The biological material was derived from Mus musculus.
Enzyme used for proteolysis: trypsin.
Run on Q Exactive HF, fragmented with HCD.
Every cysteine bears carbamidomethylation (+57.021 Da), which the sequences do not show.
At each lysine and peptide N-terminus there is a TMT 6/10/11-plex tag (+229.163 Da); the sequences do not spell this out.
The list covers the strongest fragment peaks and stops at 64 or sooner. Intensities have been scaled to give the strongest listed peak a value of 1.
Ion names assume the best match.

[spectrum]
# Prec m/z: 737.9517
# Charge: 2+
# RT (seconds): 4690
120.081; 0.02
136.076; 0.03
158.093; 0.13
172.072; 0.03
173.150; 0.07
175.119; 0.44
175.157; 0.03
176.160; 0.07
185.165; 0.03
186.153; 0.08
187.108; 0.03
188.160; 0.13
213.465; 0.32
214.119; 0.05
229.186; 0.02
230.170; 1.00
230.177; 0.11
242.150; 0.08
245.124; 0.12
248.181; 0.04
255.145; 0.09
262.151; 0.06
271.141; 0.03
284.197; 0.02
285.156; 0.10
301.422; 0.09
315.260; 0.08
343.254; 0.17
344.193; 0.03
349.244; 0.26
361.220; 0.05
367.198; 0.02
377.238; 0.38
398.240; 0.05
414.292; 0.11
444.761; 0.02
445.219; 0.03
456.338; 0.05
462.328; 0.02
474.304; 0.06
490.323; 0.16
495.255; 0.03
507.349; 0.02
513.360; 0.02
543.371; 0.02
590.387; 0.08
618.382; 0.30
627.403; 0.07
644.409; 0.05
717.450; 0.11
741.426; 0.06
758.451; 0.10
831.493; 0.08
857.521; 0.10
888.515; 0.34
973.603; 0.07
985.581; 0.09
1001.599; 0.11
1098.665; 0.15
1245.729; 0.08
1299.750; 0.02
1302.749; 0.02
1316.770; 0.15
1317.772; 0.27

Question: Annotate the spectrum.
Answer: 175.119 (y1+ +R) | 262.151 (y2+ +S) | 361.220 (y3+ +V) | 474.304 (y4+ +L) | 644.409 (y6+ +GI) | 758.451 (y7+ +N) | 857.521 (y8+ +V) | 985.581 (y9+ +Q) | 1098.665 (y10+ +L) | 377.238 (b1+ +F) | 490.323 (b2+ +L) | 618.382 (b3+ +Q) | 717.450 (b4+ +V) | 831.493 (b5+ +N) | 888.515 (b6+ +G) | 1001.599 (b7+ +I) | 158.093 (y1-NH3+) | 245.124 (y2-NH3+) | 344.193 (y3-NH3+) | 741.426 (y7-NH3+) | 349.244 (a1+) | 462.328 (a2+) | 590.387 (a3+) | 973.603 (a7+) | 172.072 (internal NG) | 187.108 (internal VS) | 214.119 (internal VN) | 242.150 (internal LQ) | 271.141 (internal VNG) | 284.197 (internal GIL) | 285.156 (internal NGI) | 398.240 (internal NGIL) | 120.081 (F immonium) | 230.170 (cleaved tag)

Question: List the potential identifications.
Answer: FLQVNGILVSR, 99%

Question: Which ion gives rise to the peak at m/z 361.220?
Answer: m/z 361.220 is labelled y3+, which refers to the last 3 residues (VSR), charge 1+.